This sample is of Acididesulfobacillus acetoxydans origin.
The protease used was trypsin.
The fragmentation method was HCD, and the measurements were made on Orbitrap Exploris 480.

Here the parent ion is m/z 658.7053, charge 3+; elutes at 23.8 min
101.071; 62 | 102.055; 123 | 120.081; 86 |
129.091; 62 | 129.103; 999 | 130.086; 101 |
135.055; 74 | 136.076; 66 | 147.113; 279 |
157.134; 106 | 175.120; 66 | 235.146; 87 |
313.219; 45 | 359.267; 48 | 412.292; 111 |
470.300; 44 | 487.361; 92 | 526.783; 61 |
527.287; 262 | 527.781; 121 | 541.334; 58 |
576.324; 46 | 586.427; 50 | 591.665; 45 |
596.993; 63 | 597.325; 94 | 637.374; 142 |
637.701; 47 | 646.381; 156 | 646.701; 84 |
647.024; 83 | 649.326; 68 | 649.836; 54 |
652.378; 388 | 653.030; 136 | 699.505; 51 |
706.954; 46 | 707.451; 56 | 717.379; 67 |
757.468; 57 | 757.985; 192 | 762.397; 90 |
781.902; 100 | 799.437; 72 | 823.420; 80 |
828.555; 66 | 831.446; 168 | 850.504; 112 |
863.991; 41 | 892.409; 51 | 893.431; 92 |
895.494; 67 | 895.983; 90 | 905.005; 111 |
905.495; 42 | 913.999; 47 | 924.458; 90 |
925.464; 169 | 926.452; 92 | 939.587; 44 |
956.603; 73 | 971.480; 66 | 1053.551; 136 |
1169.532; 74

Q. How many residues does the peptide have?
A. 18 residues long.

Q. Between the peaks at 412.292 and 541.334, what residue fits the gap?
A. A residue mass of 129.043, that of glutamate (E), matches the observed gap of 129.042.

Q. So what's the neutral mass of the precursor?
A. 1973.094 Da, found by subtracting 1.00728 from the m/z and multiplying the difference by 3.

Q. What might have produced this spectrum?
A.
* ALKVEGGM[Oxidation]SEQELVKLVK - 99%

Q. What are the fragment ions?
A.
mz,ion
101.07,imm(Q)
102.06,imm(E)
129.10,y1-H2O
130.09,y1-NH3
147.11,y1
157.13,a2
313.22,b3
359.27,y3
412.29,b4
470.30,y8-NH3++
487.36,y4
541.33,b5
586.43,y5
597.33,y16+++
637.37,b7-H2O
653.03,parent-NH3+++
699.51,y6
717.38,y13++
781.90,y14++
828.56,y7
831.45,y15++
895.49,y16++
905.50,b17-H2O++
939.59,y8-NH3
956.60,y8